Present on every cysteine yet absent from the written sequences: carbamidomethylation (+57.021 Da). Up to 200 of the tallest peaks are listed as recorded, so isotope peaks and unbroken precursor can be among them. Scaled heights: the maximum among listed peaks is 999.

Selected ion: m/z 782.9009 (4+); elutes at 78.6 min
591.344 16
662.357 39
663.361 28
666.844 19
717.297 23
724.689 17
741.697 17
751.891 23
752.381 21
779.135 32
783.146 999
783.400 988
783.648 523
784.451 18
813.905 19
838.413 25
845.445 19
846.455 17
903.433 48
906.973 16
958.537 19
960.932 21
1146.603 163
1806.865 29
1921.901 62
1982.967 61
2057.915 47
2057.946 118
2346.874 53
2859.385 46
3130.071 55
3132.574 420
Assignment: IRPYSDLLLHDMGDGLADNRPEFLASGR
Chance of being right: 90%
PTMs: none; Formula: C136H214N40O43S; Backbone bonds with an ion: 8 of 27; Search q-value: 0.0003; Measured neutral mass: 3127.574 Da; Stretches of unproven order: I1-R2, P3-L7, H10-D11, M12-D14, G15-L16, A17-D18, N19-R28
Peaks accounted for: 662.357 [b(11)++]; 666.844 [y(12)++]; 751.891 [y(14)++]; 813.905 [b(14)++]; 845.445 [b(7)]; 846.455 [b(7) 13C]; 903.433 [y(17)++]; 958.537 [b(8)]; 1146.603 [y(10)]; 1982.967 [b(18)]; 2057.946 [y(19)]; 2859.385 [y(26)]

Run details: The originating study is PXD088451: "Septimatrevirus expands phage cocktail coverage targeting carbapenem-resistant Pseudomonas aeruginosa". Digestion of the proteins employed trypsin. Source instrument: timsTOF HT.